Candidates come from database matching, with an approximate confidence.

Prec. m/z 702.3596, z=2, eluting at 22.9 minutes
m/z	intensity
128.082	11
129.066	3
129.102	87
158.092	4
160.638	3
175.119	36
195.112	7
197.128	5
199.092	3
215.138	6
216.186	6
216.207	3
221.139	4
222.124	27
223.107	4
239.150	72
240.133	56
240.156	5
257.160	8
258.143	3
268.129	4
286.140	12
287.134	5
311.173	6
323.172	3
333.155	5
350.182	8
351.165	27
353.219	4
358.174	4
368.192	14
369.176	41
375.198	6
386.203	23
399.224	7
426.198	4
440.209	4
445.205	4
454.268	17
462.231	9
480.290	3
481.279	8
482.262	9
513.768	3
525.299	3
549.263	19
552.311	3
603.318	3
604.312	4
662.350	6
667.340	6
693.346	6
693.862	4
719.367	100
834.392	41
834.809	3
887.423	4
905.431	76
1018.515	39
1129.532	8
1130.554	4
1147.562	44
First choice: QKEIADGLSSAER
ID confidence: 99%
Mods: none
Molecular formula: C57H98N18O23
Calculated mass: 1402.7052 Da
Precursor mass error: -0.4 ppm
Organism: Proteus mirabilis
Residues the ladder does not order: Q1-K2, A11-E12
Identified fragments:
- 175.119: y1+
- 375.198: y3+
- 462.231: y4+
- 549.263: y5+
- 662.350: y6+
- 719.367: y7+
- 834.392: y8+
- 905.431: y9+
- 1018.515: y10+
- 1147.562: y11+
- 257.160: b2+
- 386.203: b3+
- 158.092: y1-NH3+
- 287.134: y2-NH3+
- 358.174: y3-NH3+
- 445.205: y4-NH3+
- 887.423: y9-H2O+
- 239.150: b2-H2O+
- 240.133: b2-NH3+
- 368.192: b3-H2O+
- 369.176: b3-NH3+
- 481.279: b4-H2O+
- 482.262: b4-NH3+
- 552.311: b5-H2O+
- 667.340: b6-H2O+
- 693.346: parent-H2O++
- 258.143: int. KE
- 286.140: int. DGL

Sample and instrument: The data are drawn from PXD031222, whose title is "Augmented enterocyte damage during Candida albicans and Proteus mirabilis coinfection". The study's record names Candida albicans and Proteus mirabilis HI4320. Conditions of this sample: strain: HI4320; medium: KBM cell culture medium; treatment: none (unconditioned medium); time: 5 h. Protein cleavage by trypsin. The mass spectrometer used for acquisition was Q Exactive HF.